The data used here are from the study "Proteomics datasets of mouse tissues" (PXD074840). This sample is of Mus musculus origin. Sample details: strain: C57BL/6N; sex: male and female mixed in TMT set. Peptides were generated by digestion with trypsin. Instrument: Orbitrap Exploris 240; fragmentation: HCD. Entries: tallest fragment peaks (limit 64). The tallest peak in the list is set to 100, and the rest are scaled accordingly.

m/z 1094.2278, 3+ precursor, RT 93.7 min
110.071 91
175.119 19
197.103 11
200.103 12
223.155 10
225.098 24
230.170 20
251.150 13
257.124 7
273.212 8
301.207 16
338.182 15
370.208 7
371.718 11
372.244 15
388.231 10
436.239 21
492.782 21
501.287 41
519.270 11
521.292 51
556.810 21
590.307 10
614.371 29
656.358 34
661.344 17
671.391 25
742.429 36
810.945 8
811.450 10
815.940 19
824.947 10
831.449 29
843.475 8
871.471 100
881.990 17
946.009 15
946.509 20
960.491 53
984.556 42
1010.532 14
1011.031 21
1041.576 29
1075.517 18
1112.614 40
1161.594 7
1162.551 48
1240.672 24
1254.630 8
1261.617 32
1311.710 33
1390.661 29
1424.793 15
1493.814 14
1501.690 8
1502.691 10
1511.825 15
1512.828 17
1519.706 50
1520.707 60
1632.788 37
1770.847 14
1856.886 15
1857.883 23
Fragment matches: 175.119: y1, 388.231: y4, 519.270: y5, 590.307: y6, 661.344: y7, 831.449: y9, 960.491: y10, 1075.517: y11, 1162.551: y12, 1261.617: y13, 1390.661: y14, 1519.706: y15, 1632.788: y16, 1856.886: y18, 301.207: b1, 372.244: b2, 501.287: b3, 614.371: b4, 671.391: b5, 742.429: b6, 871.471: b7, 984.556: b8, 1041.576: b9, 1112.614: b10, 1240.672: b11, 1311.710: b12, 1424.793: b13, 1511.825: b14, 824.947: b15^2, 946.009: b17^2, 1010.532: b18^2, 1501.690: y15-H2O, 1502.691: y15-NH3, 1493.814: b14-H2O, 815.940: b15-H2O^2, 273.212: a1, 843.475: a7, 197.103: internal SH-CO, 200.103: internal AQ, 223.155: internal HL-CO, 225.098: internal SH, 251.150: internal HL, 257.124: internal GAQ, 338.182: internal ISH, 370.208: internal LGAQ, 110.071: immonium H, 230.170: tag ion, 946.509: b17^2 13C, 1011.031: b18^2 13C, 1512.828: b14 13C, 1520.707: y15 13C, 1857.883: y18 13C
Rank 1: (tmt)-AAELGAELGAQAISHLEEVSDEGIAAMAAAR
Estimated confidence: confident
Formula: C136[13C]4H231N38[15N]O49S
Calculated mass: 3279.6608 Da
Explained intensity: 85%
Protein match: Probable imidazolonepropionase (Amdhd1, Q9DBA8)
Position in protein: 269-299
Precursor neutral mass: 3279.662 Da
Stretches of unproven order: G23-I24